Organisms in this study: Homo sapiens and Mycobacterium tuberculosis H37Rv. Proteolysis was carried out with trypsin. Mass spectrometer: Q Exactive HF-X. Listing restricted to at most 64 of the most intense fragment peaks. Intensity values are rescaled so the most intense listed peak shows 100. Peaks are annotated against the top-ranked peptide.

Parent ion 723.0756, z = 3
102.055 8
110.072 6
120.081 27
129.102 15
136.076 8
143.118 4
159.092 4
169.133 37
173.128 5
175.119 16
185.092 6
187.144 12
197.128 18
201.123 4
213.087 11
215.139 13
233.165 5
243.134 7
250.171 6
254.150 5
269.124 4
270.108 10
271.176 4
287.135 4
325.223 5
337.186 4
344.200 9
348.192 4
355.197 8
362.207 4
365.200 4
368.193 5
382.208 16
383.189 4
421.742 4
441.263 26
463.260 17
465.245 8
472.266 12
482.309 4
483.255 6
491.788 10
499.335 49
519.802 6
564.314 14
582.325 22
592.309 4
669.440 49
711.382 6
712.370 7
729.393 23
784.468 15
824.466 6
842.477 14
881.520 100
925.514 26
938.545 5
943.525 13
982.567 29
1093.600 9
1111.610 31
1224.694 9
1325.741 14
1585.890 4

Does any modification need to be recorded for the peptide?
No, none.

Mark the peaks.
[(175.119, "y1 +R"), (499.335, "y4 +PVK"), (250.171, "y4++"), (669.440, "y6 +GI"), (784.468, "y7 +D"), (881.520, "y8 +P"), (441.263, "y8++"), (982.567, "y9 +T"), (491.788, "y9++"), (1111.610, "y10 +E"), (1224.694, "y11 +I"), (1325.741, "y12 +T"), (1585.890, "y14 +FI"), (197.128, "b2 +PV"), (254.150, "b3 +G"), (382.208, "b4 +Q"), (483.255, "b5 +T"), (582.325, "b6 +V"), (729.393, "b7 +F"), (842.477, "b8 +I"), (943.525, "b9 +T"), (482.309, "y4-NH3"), (1093.600, "y10-H2O"), (465.245, "b5-H2O"), (564.314, "b6-H2O"), (711.382, "b7-H2O"), (712.370, "b7-NH3"), (824.466, "b8-H2O"), (925.514, "b9-H2O"), (169.133, "a2"), (173.128, "int TV-CO"), (185.092, "int PD-CO"), (187.144, "int IT-CO"), (201.123, "int TV"), (213.087, "int PD"), (215.139, "int IT"), (243.134, "int IE"), (269.124, "int GQT-H2O"), (270.108, "int PDG"), (287.135, "int GQT"), (325.223, "int PVK"), (348.192, "int TVF"), (362.207, "int FIT"), (102.055, "immonium E"), (120.081, "immonium F")]

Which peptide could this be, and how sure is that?
PVGQTVFITIETPDGIPVKR
Estimated confidence: firm